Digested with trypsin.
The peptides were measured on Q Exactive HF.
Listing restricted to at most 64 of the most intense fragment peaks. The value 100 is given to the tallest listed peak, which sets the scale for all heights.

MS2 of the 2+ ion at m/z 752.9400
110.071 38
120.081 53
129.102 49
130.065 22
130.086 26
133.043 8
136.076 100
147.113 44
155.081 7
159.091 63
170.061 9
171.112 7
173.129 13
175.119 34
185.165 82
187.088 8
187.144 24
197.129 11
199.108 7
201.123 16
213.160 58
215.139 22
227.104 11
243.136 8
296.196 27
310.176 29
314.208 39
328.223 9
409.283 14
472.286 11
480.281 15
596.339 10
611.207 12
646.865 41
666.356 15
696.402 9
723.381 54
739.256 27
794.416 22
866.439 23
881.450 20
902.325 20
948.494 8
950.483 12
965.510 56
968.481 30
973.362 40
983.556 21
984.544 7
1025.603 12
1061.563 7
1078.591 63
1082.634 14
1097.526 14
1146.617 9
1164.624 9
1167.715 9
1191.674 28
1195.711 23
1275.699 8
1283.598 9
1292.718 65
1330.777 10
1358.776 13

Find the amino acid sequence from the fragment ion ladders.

The neutral mass is 1503.865 Da for the 2+ precursor at m/z 752.9400.

Starting from water plus a proton (19.018), the y series reads from the C-terminus:
y1 147.113: +128.095 = K
y2 310.176: +163.063 = Y
y4 480.281: +170.105 = possibly A + V, or G + L/I
y ion 866.439: +386.158 = an unassigned stretch
y ion 965.510: +99.071 = V
y ion 1078.591: +113.081 = L/I
y ion 1191.674: +113.083 = L/I
y ion 1292.718: +101.044 = T
From the last y ion to the intact peptide (MH+): 212.15 = possibly L/I + V

b ladder as read from the N-terminus, with a proton (1.007) as the base:
b2 213.160: +212.153 = possibly L/I + V
b3 314.208: +101.048 = T
b ion 1025.603: +711.395 = an unassigned stretch
b ion 1082.634: +57.031 = G
b ion 1195.711: +113.077 = L/I
b ion 1358.776: +163.065 = Y
MH+ less water exceeds the last b ion by 128.09, corresponding to K

What the steps support is <212.153>TLLV<386.158>GLYK; they leave the rest open. Any L could be I.

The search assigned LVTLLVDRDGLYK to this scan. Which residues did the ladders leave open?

The gap of 212.153 is LV, calculated 212.152.
The gap of 386.158 is DRD, calculated 386.155.
Calculated mass 1503.866 Da; observed 1503.865 Da.

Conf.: high
Marked peaks: {"147.113": "y1 +K", "310.176": "y2 +Y", "480.281": "y4 +GL", "866.439": "y7 +DRD", "965.510": "y8 +V", "1078.591": "y9 +L", "1191.674": "y10 +L", "596.339": "y10 2+", "1292.718": "y11 +T", "646.865": "y11 2+", "696.402": "y12 2+ +V", "213.160": "b2 +LV", "314.208": "b3 +T", "1025.603": "b9", "1082.634": "b10 +G", "1195.711": "b11 +L", "1358.776": "b12 +Y", "129.102": "y1-H2O", "130.086": "y1-NH3", "948.494": "y8-NH3", "1061.563": "y9-NH3", "1275.699": "y11-NH3", "296.196": "b3-H2O", "409.283": "b4-H2O", "185.165": "a2", "1167.715": "a11", "1330.777": "a12", "171.112": "int(GL)", "173.129": "int(VT-CO)", "187.144": "int(TL-CO)", "197.129": "int(TL-H2O)", "201.123": "int(VT)", "215.139": "int(TL)", "328.223": "int(TLL)", "136.076": "imm(Y)"}